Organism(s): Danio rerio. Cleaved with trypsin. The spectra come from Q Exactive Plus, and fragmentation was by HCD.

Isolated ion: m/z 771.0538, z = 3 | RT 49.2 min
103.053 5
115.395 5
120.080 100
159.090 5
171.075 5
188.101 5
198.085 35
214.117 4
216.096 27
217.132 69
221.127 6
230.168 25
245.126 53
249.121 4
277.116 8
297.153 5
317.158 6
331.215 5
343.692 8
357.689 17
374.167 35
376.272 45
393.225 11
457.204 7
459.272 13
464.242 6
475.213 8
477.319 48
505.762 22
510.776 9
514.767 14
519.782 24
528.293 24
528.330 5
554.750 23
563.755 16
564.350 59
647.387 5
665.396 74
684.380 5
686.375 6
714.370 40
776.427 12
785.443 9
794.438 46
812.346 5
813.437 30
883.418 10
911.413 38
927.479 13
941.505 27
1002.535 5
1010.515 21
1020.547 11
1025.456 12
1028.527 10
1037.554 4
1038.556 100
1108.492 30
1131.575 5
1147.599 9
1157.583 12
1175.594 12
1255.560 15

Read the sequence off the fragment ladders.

Precursor m/z 771.0538 at 3+ works out to 2310.140 Da neutral mass.

y series read C-terminus first; origin at water plus a proton (19.018):
y1 376.272: +357.254 = K(+229.16)
y2 477.319: +101.047 = T
y3 564.350: +87.031 = S
y4 665.396: +101.046 = T
y5 794.438: +129.042 = E
y6 941.505: +147.067 = F
y7 1038.556: +97.051 = P
The last y ion falls 1272.59 short of MH+, which corresponds to an open gap

The b ions, taken from the N-terminus, build up from a proton (1.007):
b1 331.215: +330.208 = T with the terminal +229.16
b2 459.272: +128.057 = Q
b 812.346: +353.074 = an open gap
b 911.413: +99.067 = V
b 1025.456: +114.043 = N

Between the cleavages of b 1025.456 and y 1038.556, by the precursor mass: 248.14 = an open gap

From these steps alone: (tmt)-TQ<353.074>VN<248.14>PFETSTK(tmt).

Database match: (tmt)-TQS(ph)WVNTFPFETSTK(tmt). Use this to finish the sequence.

353.074: S(ph)W, 353.078 by calculation
248.14: TF, 248.116 by calculation
Its calculated mass is 2310.134 Da, and the precursor gives 2310.140.

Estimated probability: 99%
Labelled peaks: 1038.556 [y7], 120.080 [immonium F], 665.396 [y4], 217.132 [int FP-28], 564.350 [y3], 245.126 [int FP], 477.319 [y2], 794.438 [y5], 376.272 [y1], 714.370 [b4-98], 911.413 [b5], 374.167 [int PFE], 198.085 [int NT-18], 1108.492 [b7-18], 813.437 [b5-98], 941.505 [y6], 216.096 [int NT], 230.168 [intact tag], 528.293 [b3-98], 519.782 [y7^2+], 1255.560 [b8-18], 459.272 [b2], 927.479 [b6-98], 776.427 [y5-18], 1175.594 [b8-98], 1025.456 [b6], 1020.547 [y7-18], 883.418 [a5], 1028.527 [b7-98], 510.776 [y7-18^2+], 475.213 [int PFET], 277.116 [int FE], 221.127 [int TF-28], 159.090 [immonium W], 331.215 [b1], 812.346 [b4], 188.101 [int NT-28], 647.387 [y4-18], 214.117 [int VN], 249.121 [int TF]